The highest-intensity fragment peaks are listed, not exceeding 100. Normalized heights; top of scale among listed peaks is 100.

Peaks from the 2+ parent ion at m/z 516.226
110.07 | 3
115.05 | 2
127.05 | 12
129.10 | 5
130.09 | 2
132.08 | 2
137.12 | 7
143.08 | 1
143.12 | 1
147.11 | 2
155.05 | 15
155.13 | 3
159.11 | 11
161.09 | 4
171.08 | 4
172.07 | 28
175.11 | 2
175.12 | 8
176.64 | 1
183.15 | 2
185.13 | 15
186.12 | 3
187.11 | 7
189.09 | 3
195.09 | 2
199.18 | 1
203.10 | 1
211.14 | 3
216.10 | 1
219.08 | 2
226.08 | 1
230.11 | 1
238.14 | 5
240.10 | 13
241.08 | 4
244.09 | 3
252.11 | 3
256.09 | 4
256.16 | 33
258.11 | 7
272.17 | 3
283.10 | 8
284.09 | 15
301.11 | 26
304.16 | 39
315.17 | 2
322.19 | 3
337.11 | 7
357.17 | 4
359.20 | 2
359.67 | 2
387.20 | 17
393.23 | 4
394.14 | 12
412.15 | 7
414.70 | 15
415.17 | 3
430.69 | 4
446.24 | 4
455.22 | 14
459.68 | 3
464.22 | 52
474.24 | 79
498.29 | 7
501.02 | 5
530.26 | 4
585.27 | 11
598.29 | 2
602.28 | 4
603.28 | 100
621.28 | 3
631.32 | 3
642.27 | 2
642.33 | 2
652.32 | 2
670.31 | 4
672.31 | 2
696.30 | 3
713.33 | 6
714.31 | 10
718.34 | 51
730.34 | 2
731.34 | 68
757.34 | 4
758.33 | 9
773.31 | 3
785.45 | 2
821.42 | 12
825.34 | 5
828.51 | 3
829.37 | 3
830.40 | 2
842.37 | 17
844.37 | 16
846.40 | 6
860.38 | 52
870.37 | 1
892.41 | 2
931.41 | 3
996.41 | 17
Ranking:
- GNEQESMAR[+10.0083] (99%)
Mods: a heavy SILAC label on R9; Formula: C32[13C]6H64N10[15N]4O17S; Explained intensity: 54%; Cleavages seen: 7 of 8; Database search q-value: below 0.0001; Protein match: Signal recognition particle subunit SRP54 (SRP54, P61011); Position in protein: 363-371; Species: Homo sapiens; Neutral mass: 1030.437 Da; Order not shown by the fragments: G1-N2
Peak labels: {"b2-NH3": 155.05, "b2": 172.07, "y1": 185.13, "internal NE-CO": 216.10, "internal SM": 219.08, "internal NE-H2O": 226.08, "internal EQ-CO": 230.11, "internal EQ-H2O": 240.10, "internal NE": 244.09, "y2": 256.16, "internal EQ": 258.11, "b3-H2O": 283.10, "b3-NH3": 284.09, "b3": 301.11, "y6-H2O 2+": 357.17, "y3": 387.20, "b4-NH3": 412.15, "y7 2+": 430.69, "y4": 474.24, "y5-H2O": 585.27, "y5": 603.28, "y6-H2O": 713.33, "y6-NH3": 714.31, "y6": 731.34, "y7-H2O": 842.37, "y7": 860.38}

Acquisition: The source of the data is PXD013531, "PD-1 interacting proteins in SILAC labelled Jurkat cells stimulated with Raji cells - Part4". The sample was sourced from Homo sapiens. Jurkat-PD-1-OST cells mixed with SILAC heavy (Lys8/Arg10) Raji cells plus SEE, lysed in n-dodecyl-β-maltoside, Strep-Tactin affinity purification, trypsin digestion; Orbitrap Fusion Lumos HCD data-dependent acquisition. Sample details: strain: Jurkat T cells with heavy-labelled Raji B cells; material: PD-1-OST affinity-purified complexes from cell lysate; extract: Strep-Tactin affinity purification. Proteolytic enzyme: trypsin. Data acquired on Orbitrap Fusion Lumos. Processing: isotope clusters collapsed and converted to charge 1; other peaks left as measured.